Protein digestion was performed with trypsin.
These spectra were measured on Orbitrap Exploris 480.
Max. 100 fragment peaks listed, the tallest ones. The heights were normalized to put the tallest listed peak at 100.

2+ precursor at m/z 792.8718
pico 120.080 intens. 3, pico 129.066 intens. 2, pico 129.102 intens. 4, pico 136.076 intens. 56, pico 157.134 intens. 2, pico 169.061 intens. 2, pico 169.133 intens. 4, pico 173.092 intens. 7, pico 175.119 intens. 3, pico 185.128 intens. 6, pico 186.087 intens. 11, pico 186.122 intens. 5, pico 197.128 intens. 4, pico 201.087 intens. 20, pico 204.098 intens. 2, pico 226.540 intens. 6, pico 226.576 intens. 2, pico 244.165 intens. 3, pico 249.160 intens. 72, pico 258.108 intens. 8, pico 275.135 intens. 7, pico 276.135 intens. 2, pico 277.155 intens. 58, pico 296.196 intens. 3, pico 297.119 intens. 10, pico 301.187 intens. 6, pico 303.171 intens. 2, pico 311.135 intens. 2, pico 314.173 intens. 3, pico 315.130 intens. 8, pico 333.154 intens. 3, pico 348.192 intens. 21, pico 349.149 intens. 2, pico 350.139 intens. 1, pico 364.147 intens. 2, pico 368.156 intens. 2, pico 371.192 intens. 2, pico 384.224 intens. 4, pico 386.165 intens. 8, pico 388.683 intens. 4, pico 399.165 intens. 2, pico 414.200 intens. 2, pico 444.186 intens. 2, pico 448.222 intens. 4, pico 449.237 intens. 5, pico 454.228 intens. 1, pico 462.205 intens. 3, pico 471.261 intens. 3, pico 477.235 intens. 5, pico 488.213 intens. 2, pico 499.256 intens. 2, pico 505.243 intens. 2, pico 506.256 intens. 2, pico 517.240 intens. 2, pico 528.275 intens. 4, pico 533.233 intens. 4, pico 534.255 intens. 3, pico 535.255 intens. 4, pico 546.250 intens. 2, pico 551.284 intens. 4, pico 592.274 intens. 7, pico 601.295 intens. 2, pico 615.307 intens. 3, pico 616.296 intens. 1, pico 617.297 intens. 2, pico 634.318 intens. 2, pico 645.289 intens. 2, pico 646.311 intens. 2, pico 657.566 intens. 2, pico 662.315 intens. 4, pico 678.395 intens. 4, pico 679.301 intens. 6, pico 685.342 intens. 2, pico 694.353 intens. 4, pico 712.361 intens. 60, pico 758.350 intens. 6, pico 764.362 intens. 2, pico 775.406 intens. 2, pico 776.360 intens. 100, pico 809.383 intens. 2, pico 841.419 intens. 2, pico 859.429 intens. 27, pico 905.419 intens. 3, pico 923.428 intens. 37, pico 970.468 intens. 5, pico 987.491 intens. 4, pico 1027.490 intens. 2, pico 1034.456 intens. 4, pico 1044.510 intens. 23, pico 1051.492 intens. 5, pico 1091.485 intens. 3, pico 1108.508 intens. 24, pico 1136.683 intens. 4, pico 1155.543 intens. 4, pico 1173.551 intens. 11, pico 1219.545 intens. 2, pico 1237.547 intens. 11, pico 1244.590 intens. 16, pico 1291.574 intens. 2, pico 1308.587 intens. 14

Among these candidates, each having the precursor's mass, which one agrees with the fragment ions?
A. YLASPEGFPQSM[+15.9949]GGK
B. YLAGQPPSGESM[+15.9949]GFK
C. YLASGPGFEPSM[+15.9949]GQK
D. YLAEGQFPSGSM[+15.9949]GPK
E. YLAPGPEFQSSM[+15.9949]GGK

Answer: D, YLAEGQFPSGSM[+15.9949]GPK. Matched ions (b and y): 4 for A, 6 for B, 5 for C, 19 for D and 4 for E.

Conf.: near certain
Labelled peaks:
244.165,y2
301.187,y3
448.222,y4
535.255,y5
592.274,y6
679.301,y7
776.360,y8
388.683,y8++
923.428,y9
1051.492,y10
1108.508,y11
1237.547,y12
1308.587,y13
277.155,b2
348.192,b3
477.235,b4
534.255,b5
662.315,b6
809.383,b7
129.102,y1-H2O
384.224,y4-CH4SO
517.240,y5-H2O
528.275,y6-CH4SO
615.307,y7-CH4SO
712.361,y8-CH4SO
758.350,y8-H2O
859.429,y9-CH4SO
905.419,y9-H2O
987.491,y10-CH4SO
1034.456,y10-NH3
1044.510,y11-CH4SO
1091.485,y11-NH3
546.250,y11-NH3++
1173.551,y12-CH4SO
1219.545,y12-H2O
1244.590,y13-CH4SO
645.289,b6-NH3
249.160,a2
449.237,a4
634.318,a6
157.134,int LA-CO
173.092,int AE-CO
185.128,int LA
186.087,int GQ
201.087,int AE
258.108,int AEG
276.135,int QF
297.119,int EGQ-H2O
314.173,int LAE
315.130,int EGQ
333.154,int GQF
371.192,int LAEG
386.165,int AEGQ
120.080,Imm-F
136.076,Imm-Y